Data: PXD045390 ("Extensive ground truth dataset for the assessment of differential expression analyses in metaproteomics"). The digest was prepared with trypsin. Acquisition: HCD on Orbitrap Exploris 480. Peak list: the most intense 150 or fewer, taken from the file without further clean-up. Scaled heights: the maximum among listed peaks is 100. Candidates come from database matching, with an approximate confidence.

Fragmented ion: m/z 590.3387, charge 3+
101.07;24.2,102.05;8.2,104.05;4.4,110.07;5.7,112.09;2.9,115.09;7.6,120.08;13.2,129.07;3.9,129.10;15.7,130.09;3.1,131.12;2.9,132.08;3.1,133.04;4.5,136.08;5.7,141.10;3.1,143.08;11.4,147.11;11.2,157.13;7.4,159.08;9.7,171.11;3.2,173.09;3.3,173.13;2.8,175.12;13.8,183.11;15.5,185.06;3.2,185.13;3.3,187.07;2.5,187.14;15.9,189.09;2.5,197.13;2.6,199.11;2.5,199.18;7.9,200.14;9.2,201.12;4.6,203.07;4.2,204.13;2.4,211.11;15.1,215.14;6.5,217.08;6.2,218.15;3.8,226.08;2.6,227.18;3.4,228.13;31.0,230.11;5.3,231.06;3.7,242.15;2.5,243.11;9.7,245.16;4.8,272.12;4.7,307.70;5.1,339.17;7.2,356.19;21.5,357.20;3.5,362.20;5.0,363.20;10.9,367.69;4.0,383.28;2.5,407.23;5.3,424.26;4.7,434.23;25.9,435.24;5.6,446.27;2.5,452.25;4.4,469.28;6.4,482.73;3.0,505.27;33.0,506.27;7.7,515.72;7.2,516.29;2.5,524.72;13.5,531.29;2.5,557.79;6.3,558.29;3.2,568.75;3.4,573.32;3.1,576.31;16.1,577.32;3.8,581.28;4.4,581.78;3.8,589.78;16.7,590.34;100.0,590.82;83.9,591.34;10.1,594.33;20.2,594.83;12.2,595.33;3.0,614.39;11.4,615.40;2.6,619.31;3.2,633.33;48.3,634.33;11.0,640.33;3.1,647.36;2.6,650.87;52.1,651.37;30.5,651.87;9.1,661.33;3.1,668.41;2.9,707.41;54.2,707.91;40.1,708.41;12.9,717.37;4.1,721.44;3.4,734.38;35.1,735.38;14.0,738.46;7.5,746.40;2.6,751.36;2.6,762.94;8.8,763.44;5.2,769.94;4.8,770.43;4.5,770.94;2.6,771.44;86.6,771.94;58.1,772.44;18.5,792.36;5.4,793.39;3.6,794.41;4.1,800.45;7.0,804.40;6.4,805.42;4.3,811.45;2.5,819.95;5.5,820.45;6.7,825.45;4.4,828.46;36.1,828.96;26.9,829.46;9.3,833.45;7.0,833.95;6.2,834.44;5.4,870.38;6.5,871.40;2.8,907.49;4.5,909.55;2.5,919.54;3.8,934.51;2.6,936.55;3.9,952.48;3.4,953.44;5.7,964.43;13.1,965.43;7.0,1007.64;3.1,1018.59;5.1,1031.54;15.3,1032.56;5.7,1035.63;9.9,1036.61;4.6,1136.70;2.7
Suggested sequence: LNQLLRPTVTGAAASTR
ID confidence: near certain
Other contenders: none found
Calculated monoisotopic mass: 1767.9955 Da | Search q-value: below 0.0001 | Order taken from the database: P7-T8, S15-T16
Annotation:
y(1) 175.12
y(3) 363.20
y(4) 434.23
y(5) 505.27
y(6) 576.31
y(7) 633.33
y(8) 734.38
y(8)++ 367.69
y(9) 833.45
y(11) 1031.54
y(12)++ 594.33
y(13)++ 650.87
y(14)++ 707.41
y(15)++ 771.44
y(16)++ 828.46
b(2) 228.13
b(3) 356.19
b(4) 469.28
b(6) 738.46
b(8) 936.55
b(9) 1035.63
y(16)-NH3++ 819.95
b(2)-NH3 211.11
b(3)-NH3 339.17
b(4)-NH3 452.25
b(6)-NH3 721.44
b(8)-NH3 919.54
a(2) 200.14
int. AA-CO 115.09
int. GA 129.07
int. AA 143.08
int. TG 159.08
int. PT-CO 171.11
int. TV-CO 173.13
int. TV-H2O 183.11
int. ST 189.09
int. PT 199.11
int. LL-CO 199.18
int. TV 201.12
int. LL 227.18
int. TGA 230.11
int. QL 242.15
int. NQ 243.11
int. LLR 383.28
Q immonium 101.07
R-NH3 immonium 112.09
b(3) isotope 357.20
y(4) isotope 435.24
y(5) isotope 506.27
y(6) isotope 577.32
y(12)++ isotope 594.83
y(12)++ 2nd isotope 595.33
y(7) isotope 634.33
y(13)++ isotope 651.37
y(13)++ 2nd isotope 651.87
y(14)++ isotope 707.91
y(14)++ 2nd isotope 708.41
y(8) isotope 735.38
y(15)++ isotope 771.94
y(15)++ 2nd isotope 772.44
y(16)-NH3++ isotope 820.45
y(16)++ isotope 828.96
y(16)++ 2nd isotope 829.46